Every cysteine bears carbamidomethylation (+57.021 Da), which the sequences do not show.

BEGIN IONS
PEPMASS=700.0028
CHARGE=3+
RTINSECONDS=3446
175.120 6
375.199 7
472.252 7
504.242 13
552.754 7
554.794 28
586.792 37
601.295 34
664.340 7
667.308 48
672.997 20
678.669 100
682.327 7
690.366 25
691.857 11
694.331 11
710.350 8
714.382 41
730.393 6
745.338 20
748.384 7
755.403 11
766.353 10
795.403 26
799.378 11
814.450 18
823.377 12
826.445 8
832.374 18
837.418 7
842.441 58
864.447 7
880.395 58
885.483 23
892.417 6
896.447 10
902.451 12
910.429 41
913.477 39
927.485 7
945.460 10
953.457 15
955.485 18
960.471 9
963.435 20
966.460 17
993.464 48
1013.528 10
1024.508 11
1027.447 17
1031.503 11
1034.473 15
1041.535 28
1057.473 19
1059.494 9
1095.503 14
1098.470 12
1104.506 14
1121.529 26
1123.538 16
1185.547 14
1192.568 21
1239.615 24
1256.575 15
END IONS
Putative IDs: {"SRLDELQAQM(ox)DKYEAER": "confident"}
PTMs: oxidation on M10
Formula: C86H140N26O33S
Matched intensity: 52%
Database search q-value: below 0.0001
Measured neutral mass: 2096.987 Da
Peak identities: 175.120 = y1, 375.199 = y3, 504.242 = y4, 667.308 = y5, 795.403 = y6, 910.429 = y7, 1057.473 = y8, 472.252 = b4, 601.295 = b5, 714.382 = b6, 842.441 = b7, 913.477 = b8, 1041.535 = b9, 892.417 = y7-H2O, 993.464 = y8-CH4SO, 1121.529 = y9-CH4SO, 1192.568 = y10-CH4SO, 896.447 = b8-NH3, 1024.508 = b9-NH3, 814.450 = a7, 885.483 = a8, 678.669 = precursor-CH4SO+++, 694.331 = precursor-NH3+++

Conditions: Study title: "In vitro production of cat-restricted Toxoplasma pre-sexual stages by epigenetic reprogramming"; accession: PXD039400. The study covers Homo sapiens and Toxoplasma gondii RH. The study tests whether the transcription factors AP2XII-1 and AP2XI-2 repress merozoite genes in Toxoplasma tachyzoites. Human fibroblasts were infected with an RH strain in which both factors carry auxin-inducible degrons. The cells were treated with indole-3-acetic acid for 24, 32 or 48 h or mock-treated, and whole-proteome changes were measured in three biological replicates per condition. Recorded for this sample: strain: RH AP2XII-1 mAID / AP2XI-2 mAID; material: infected human foreskin fibroblast cells; genotype: AP2XII-1 and AP2XI-2 conditional double knockdown (auxin-inducible degron); treatment: indole-3-acetic acid (AP2 depletion); time: 48 h; medium: DMEM with 10% fetal bovine serum. The proteins were cleaved with trypsin. Run on Q Exactive HF.